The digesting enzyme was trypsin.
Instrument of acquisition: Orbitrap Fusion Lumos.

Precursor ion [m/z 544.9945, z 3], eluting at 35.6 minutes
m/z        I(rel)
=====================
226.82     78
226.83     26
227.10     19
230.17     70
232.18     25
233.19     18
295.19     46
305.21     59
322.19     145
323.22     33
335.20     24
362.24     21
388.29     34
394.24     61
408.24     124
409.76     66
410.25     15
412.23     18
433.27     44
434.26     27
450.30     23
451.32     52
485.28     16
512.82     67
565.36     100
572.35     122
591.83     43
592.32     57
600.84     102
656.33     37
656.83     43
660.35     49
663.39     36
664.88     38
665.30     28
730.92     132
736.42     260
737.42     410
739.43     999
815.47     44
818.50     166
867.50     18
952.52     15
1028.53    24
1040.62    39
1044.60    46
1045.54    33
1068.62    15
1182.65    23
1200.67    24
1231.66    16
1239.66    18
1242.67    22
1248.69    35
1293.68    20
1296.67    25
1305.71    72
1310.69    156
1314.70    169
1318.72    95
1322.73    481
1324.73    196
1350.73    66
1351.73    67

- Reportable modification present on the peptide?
  Yes, it carries a TMTpro tag on the N-terminus and a TMTpro tag on K10.

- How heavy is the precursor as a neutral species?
  Mass (neutral) 1631.962 Da, computed as (m/z − 1.00728) × 3.

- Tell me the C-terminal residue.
  The residue is lysine (K).

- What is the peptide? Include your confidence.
  (tmtpro)-GARPEPGVNK(tmtpro) - 99%

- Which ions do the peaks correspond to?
  y5 (818.50), b5++ (408.24), b3-NH3 (572.35), y2 (565.36), y5++ (409.76), tag ion (305.21), y1 (451.32), b3++ (295.19), y7 (1044.60), b5 (815.47), b2 (433.27), b9++ (591.83), a8 (1040.62), b4-NH3++ (335.20), b9 (1182.65), b1 (362.24), b7++ (485.28), b8 (1068.62), b7-NH3 (952.52)

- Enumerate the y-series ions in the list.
  y1, y2, y5 and y7.

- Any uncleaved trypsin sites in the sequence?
  The peptide contains none.